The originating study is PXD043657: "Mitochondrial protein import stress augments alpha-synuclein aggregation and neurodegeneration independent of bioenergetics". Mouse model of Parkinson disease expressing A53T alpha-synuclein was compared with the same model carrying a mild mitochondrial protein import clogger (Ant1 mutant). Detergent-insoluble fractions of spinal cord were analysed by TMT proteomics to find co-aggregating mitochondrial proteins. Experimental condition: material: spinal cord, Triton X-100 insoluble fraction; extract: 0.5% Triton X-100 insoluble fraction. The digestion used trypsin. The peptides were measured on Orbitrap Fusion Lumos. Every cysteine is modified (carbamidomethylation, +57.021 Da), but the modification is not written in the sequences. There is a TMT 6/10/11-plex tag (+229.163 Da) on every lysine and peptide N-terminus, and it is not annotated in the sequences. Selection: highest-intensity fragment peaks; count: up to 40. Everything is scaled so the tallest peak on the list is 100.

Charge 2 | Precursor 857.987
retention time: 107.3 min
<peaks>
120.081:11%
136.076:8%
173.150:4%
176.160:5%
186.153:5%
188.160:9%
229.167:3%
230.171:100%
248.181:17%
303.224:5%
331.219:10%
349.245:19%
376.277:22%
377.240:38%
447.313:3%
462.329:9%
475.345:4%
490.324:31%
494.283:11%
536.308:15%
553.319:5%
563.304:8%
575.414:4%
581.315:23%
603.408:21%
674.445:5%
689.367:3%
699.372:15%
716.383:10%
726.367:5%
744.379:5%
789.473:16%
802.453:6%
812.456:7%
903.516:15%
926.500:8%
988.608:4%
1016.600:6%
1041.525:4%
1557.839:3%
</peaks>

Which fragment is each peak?
376.277 y1 +K; 536.308 y2 +C; 699.372 y3 +Y; 812.456 y4 +L; 926.500 y5 +N; 1041.525 y6 +D; 377.240 b1 +F; 490.324 b2 +L; 603.408 b3 +L; 674.445 b4 +A; 789.473 b5 +D; 903.516 b6 +N; 1016.600 b7 +L; 349.245 a1; 462.329 a2; 575.414 a3; 988.608 a7; 120.081 immonium F; 136.076 immonium Y; 230.171 whole tag

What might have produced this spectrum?
FLLADNLYCK (prob. 0.99)

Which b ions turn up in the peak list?
b1, b2, b3, b4, b5, b6 and b7.